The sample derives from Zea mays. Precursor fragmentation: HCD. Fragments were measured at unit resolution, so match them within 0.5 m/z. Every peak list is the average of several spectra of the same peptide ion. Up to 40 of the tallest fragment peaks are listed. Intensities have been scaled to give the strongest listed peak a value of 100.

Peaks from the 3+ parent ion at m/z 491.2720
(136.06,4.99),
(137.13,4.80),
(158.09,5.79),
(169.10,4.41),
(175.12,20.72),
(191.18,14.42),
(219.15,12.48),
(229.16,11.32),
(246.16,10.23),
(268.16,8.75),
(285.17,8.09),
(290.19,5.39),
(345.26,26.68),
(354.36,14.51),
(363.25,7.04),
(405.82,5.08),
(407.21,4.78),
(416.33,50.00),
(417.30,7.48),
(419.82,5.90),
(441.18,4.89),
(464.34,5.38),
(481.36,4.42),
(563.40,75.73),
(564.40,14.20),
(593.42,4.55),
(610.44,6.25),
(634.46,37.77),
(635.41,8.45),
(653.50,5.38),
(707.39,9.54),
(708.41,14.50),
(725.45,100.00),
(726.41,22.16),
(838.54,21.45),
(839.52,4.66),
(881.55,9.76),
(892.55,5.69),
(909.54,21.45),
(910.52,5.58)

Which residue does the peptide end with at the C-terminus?
R (arginine).

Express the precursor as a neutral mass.
Neutral mass: 1470.794 Da; formula: (m/z − 1.00728) × 3.

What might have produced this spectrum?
{"QRPVEDLAFAVAR": "secure"}

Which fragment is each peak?
175.12 (y1), 246.16 (y2), 345.26 (y3), 416.33 (y4), 563.40 (y5), 634.46 (y6), 285.17 (b2), 481.36 (b4), 610.44 (b5), 725.45 (b6), 363.25 (b6++), 838.54 (b7), 419.82 (b7++), 909.54 (b8), 158.09 (y1-NH3), 229.16 (y2-NH3), 268.16 (b2-NH3), 464.34 (b4-NH3), 593.42 (b5-NH3), 707.39 (b6-H2O), 708.41 (b6-NH3), 892.55 (b8-NH3), 881.55 (a8), 354.36 (b6-H2O++ or a3), 417.30 (y4 13C), 635.41 (y6 13C), 726.41 (b6 13C), 839.52 (b7 13C), 910.52 (b8 13C)

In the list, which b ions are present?
b2, b4, b5, b6, b7 and b8.

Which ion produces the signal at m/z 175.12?
m/z 175.12 is identified as y1, representing the last residue (R), charge 1+.

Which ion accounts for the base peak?
Ion b6 is the peak at m/z 725.45: the first 6 residues (QRPVED), charge 1+.